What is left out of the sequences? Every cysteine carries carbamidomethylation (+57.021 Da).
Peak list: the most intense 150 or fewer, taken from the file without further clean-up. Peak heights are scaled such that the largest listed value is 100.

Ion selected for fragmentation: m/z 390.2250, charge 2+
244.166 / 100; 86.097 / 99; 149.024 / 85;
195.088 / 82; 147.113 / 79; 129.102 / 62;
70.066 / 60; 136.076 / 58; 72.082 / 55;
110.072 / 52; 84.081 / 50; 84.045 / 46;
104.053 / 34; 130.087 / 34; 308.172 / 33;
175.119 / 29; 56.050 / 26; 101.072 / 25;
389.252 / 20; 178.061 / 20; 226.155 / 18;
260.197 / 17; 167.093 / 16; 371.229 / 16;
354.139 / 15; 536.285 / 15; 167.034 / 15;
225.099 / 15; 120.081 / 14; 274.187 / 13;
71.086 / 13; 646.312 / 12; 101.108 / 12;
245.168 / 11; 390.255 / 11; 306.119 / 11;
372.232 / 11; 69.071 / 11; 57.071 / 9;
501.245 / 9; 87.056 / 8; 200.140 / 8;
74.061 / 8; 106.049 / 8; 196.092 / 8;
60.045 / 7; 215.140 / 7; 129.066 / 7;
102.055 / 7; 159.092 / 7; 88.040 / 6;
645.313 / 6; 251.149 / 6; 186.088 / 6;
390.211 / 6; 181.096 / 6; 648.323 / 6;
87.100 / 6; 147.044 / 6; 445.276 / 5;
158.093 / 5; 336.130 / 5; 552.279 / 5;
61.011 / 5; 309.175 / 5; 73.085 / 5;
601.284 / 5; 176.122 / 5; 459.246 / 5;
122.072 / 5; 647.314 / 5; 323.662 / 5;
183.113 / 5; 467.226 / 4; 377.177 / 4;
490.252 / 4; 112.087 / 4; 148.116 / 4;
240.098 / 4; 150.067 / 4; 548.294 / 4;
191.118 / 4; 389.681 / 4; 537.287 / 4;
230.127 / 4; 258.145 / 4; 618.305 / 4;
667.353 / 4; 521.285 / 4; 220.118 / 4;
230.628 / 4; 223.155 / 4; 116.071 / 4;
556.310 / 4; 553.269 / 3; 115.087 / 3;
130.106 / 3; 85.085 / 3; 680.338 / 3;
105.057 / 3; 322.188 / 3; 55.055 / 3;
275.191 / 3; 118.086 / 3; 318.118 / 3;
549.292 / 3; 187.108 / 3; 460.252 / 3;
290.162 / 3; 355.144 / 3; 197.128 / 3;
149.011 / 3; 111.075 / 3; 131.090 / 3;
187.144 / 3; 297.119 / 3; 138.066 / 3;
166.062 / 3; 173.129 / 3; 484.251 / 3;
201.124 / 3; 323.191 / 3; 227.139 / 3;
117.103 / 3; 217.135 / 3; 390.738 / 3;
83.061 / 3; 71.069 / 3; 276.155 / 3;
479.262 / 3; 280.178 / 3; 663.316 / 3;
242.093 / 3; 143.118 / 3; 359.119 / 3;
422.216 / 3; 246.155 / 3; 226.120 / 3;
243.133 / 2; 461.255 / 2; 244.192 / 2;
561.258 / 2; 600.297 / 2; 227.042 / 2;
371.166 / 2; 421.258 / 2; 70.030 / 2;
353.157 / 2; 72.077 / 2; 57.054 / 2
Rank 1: GHLLDPK (more likely than not)
Neutral mass: 778.435 Da
Fragment matches:
y_1 +K	147.11
y_2 +P	244.17
b_2 +GH	195.09
b_3 +L	308.17
b_4 +L	421.26
b_5 +D	536.29
y_1-H2O	129.10
y_1-NH3	130.09
y_2-H2O	226.16
y_2-NH3	227.14
b_3-H2O	290.16
a_2	167.09
a_3	280.18
HLLD internal	479.26
P immonium	70.07
K-NH3 immonium	84.08
L/I immonium	86.10
D immonium	88.04
K immonium	101.11
H immonium	110.07
P immonium M+1	71.07
K-NH3 immonium M+1	85.09
L/I immonium M+1	87.10
H immonium M+1	111.08
y_1-H2O M+1	130.11
y_1-NH3 M+1	131.09
y_1 M+1	148.12
b_2 M+1	196.09
y_2 M+1	245.17
b_3 M+1	309.18
b_5 M+1	537.29

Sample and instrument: Enzyme used for proteolysis: trypsin. Fragmentation used: HCD.